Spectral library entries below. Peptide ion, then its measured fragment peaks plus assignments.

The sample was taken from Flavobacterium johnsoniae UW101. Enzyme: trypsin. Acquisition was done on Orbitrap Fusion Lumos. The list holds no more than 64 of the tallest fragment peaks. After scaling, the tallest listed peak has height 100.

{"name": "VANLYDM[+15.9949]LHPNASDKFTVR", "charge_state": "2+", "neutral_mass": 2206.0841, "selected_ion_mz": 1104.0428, "peaks": [[171.11, 2, "b2"], [175.12, 6, "y1"], [186.09, 1, "int. AN"], [200.14, 3, "int. NL-CO"], [228.13, 2, "int. NL"], [274.19, 1, "y2"], [285.15, 16, "b3"], [299.17, 3, "int. ANL"], [334.19, 2], [353.22, 2], [370.24, 5, "a4"], [375.23, 2, "y3"], [398.24, 4, "b4"], [426.13, 2, "int. YDM[+15.9949]"], [485.20, 1, "int. PNASD"], [522.30, 3, "y4"], [561.30, 2, "b5"], [567.80, 2, "y10^2+"], [613.29, 2, "int. PNASDK"], [627.32, 3, "y11-H2O^2+"], [633.37, 2, "y5-NH3"], [636.33, 3, "y11^2+"], [650.40, 29, "y5"], [660.30, 2], [676.33, 3, "b6"], [734.39, 2], [742.34, 4], [759.36, 3, "b7-CH4SO"], [765.42, 2, "y6"], [806.33, 2, "b7-NH3"], [823.36, 3, "b7"], [852.45, 4, "y7"], [855.42, 2], [861.40, 1], [872.45, 2, "b8-CH4SO"], [873.43, 2], [923.49, 4, "y8"], [960.47, 2], [978.48, 2], [981.51, 4], [987.50, 2], [1009.50, 7, "b9-CH4SO"], [1020.50, 4, "y9-NH3"], [1028.49, 2], [1037.53, 7, "y9"], [1045.51, 3, "y18-H2O^2+"], [1063.04, 2], [1063.53, 3], [1072.04, 11, "precursor-CH4SO^2+"], [1073.50, 3, "b9"], [1074.53, 2], [1090.56, 3], [1116.57, 5, "y10-H2O"], [1117.56, 10, "y10-NH3"], [1134.58, 100, "y10"], [1253.63, 3, "y11-H2O"], [1254.62, 3, "y11-NH3"], [1271.64, 25, "y11"], [1384.72, 6, "y12"], [1467.76, 5, "y13-CH4SO"], [1493.69, 2, "b14-CH4SO"], [1582.78, 7, "y14-CH4SO"], [1646.78, 1, "y14"], [1745.85, 4, "y15-CH4SO"]]}
ID confidence: firm

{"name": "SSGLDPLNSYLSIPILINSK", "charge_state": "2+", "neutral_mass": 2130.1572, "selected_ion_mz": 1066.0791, "peaks": [[157.06, 6, "b2-H2O"], [183.15, 20, "int. PL-CO"], [211.14, 24, "int. PL"], [214.08, 12, "b3-H2O"], [228.47, 4], [232.09, 4, "b3"], [234.14, 13, "y2"], [280.16, 5, "int. SIP-H2O"], [286.14, 8, "int. GLD"], [298.18, 8, "int. SIP"], [308.16, 4], [317.18, 6], [324.23, 33, "int. IPI"], [325.19, 30, "int. PLN"], [326.17, 6, "int. LDP"], [330.18, 6, "y3-H2O"], [331.16, 13, "y3-NH3"], [335.55, 4], [348.19, 35, "y3"], [362.99, 4], [365.14, 4, "int. NSY"], [373.17, 4, "int. SGLD"], [383.03, 5], [393.25, 5], [394.21, 4], [409.31, 5], [412.22, 13, "int. PLNS"], [424.18, 4], [433.21, 5], [437.31, 14, "int. IPIL"], [440.21, 4, "int. DPLN"], [442.19, 7, "b5-H2O"], [444.24, 4, "y4-NH3"], [460.20, 9, "b5"], [461.27, 30, "y4"], [493.85, 4], [506.33, 4], [534.33, 5], [547.29, 6], [551.35, 6, "int. PILIN"], [557.27, 11], [557.32, 4, "y5-NH3"], [558.26, 5], [574.35, 25, "y5"], [575.28, 7, "int. PLNSY"], [596.05, 4], [619.41, 5], [620.37, 4], [670.34, 8, "b7"], [740.36, 5], [757.39, 6], [766.48, 8, "y7-H2O"], [767.35, 4, "b8-NH3"], [767.47, 8, "y7-NH3"], [784.49, 100, "y7"], [888.47, 4], [890.94, 4], [897.57, 11, "y8"], [984.60, 17, "y9"], [1097.69, 15, "y10"], [1260.75, 5, "y11"], [1348.78, 5], [1461.82, 7, "y13"], [1896.26, 4]]}
ID confidence: firm

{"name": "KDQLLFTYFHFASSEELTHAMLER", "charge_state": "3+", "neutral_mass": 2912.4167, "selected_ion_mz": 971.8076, "peaks": [[156.05, 13], [158.79, 11], [162.86, 12], [169.13, 18], [175.12, 38, "y1"], [226.12, 23, "b2-H2O"], [244.09, 32, "int. DQ"], [244.13, 42, "b2"], [254.98, 15], [257.14, 31, "int. FH-CO"], [265.12, 20, "int. TY"], [285.13, 55, "int. FH"], [291.27, 12], [312.23, 14], [355.16, 16, "b3-NH3"], [357.18, 37, "int. DQL"], [364.76, 16], [372.19, 19, "b3"], [376.56, 18], [432.20, 17, "int. FHF"], [448.20, 19, "int. YFH"], [457.28, 26, "a4"], [485.27, 25, "b4"], [529.65, 13], [548.28, 26, "y4"], [598.35, 31, "b5"], [619.32, 31, "y5"], [647.83, 22], [668.32, 23], [703.76, 16], [756.38, 42, "y6"], [810.44, 18], [828.46, 18, "b7-H2O"], [855.37, 16], [857.43, 58, "y7"], [879.41, 19, "y15^2+"], [880.41, 29], [1009.53, 21, "b8"], [1010.54, 22], [1066.70, 17], [1085.00, 17, "y18^2+"], [1099.55, 21, "y9"], [1156.60, 33, "b9"], [1229.59, 19], [1315.63, 29, "y11"], [1316.63, 35, "y11 iso1"], [1402.65, 75, "y12"], [1473.69, 100, "y13"], [1620.76, 78, "y14"], [1758.79, 20], [1771.91, 20]]}
ID confidence: firm